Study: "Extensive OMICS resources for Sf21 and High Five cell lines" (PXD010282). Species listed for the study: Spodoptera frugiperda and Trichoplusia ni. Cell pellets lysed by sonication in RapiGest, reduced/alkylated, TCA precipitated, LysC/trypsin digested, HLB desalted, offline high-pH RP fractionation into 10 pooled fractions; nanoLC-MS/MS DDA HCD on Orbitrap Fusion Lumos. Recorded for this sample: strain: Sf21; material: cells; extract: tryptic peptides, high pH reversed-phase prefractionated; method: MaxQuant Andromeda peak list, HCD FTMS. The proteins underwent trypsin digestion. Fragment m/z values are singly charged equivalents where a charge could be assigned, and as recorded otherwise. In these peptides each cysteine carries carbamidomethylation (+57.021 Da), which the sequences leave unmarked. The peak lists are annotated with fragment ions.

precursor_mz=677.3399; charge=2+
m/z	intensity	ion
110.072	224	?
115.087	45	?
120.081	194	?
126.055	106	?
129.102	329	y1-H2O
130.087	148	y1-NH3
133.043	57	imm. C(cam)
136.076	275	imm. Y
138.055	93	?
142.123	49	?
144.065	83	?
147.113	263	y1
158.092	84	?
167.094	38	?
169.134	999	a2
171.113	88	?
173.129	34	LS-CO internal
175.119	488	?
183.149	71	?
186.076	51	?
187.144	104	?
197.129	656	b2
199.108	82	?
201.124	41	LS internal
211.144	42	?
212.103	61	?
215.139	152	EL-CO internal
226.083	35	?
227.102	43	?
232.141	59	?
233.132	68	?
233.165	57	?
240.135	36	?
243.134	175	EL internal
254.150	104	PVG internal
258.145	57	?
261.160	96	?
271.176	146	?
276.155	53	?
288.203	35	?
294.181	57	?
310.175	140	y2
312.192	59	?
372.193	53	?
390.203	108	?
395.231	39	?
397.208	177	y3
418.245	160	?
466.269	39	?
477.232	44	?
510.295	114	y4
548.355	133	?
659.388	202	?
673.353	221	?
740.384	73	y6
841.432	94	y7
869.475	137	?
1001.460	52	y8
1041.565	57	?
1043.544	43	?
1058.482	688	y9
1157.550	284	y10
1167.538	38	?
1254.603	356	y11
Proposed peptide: VPVGCTTELSYK (99%)
Mods: only the fixed ones; Formula: C59H96N14O20S; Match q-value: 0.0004; Protein match: Mitochondrial Rho GTPase (LOC118266688, A0A2H1VAL5); Location: 298-309; Species: Spodoptera frugiperda; Neutral mass: 1352.665 Da; Order not shown by the fragments: T7-E8